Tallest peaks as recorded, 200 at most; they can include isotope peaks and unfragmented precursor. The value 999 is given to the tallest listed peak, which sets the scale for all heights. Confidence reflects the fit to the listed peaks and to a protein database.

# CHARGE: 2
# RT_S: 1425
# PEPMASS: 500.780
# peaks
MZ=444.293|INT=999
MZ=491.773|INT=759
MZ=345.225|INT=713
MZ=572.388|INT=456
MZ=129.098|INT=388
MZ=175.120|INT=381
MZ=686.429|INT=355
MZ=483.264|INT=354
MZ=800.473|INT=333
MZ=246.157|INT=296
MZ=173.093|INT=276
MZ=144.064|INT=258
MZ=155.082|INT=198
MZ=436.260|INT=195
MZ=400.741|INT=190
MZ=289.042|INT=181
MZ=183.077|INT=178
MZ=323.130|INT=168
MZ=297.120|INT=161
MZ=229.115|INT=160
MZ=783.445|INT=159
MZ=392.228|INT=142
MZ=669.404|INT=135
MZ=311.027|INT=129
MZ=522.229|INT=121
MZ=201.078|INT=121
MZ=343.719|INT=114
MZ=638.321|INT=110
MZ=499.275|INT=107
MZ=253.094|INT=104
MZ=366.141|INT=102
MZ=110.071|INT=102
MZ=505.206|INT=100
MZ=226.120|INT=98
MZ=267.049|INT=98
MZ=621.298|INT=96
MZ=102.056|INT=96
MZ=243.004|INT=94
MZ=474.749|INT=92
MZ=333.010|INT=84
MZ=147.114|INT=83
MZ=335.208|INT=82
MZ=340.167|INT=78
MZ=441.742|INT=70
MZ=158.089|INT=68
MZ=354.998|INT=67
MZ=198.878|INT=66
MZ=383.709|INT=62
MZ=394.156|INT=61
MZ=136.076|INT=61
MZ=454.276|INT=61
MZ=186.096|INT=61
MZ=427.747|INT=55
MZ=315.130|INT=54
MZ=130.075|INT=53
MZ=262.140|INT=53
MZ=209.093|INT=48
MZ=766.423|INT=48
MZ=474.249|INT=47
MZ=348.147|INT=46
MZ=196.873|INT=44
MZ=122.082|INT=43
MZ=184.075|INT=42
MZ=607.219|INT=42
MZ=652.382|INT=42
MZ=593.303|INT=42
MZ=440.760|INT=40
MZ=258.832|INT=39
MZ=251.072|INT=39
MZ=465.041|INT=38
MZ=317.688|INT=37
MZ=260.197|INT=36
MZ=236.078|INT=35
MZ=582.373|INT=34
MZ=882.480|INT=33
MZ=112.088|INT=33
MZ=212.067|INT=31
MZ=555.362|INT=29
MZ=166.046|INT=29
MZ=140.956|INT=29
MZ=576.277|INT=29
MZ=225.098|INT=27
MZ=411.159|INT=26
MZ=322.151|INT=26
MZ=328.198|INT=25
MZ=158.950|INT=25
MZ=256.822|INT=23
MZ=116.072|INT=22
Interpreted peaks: y4 (444.29), p-H2O²⁺ (491.77), y3 (345.23), y5 (572.39), y1 (175.12), y6 (686.43), y7 (800.47), y2 (246.16), a2 (173.09), y8²⁺ (436.26), y7²⁺ (400.74), b2-H2O (183.08), b3-H2O (297.12), y7-NH3 (783.45), y7-NH3²⁺ (392.23), y6-NH3 (669.40), y6²⁺ (343.72), b6-H2O (638.32), a1 (102.06), y6-NH3²⁺ (335.21), y8-NH3²⁺ (427.75), b3 (315.13), Imm-R-NH3 (112.09), y5-NH3 (555.36), b4-H2O (411.16), y3-NH3 (328.20)
Interpretation: EANNKVVAR 99%
PTMs: none | Molecular formula: C41H73N15O14 | Cleavages seen: 8 of 8

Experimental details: This sample is of Paramecium tetraurelia origin. Recorded for this sample: material: whole-cell extract; time: beginning of sexual cycle (meiosis); medium: WGP medium, then starved; extract: anti-FLAG immunoprecipitate. enzyme=trypsin. Recorded on Q Exactive.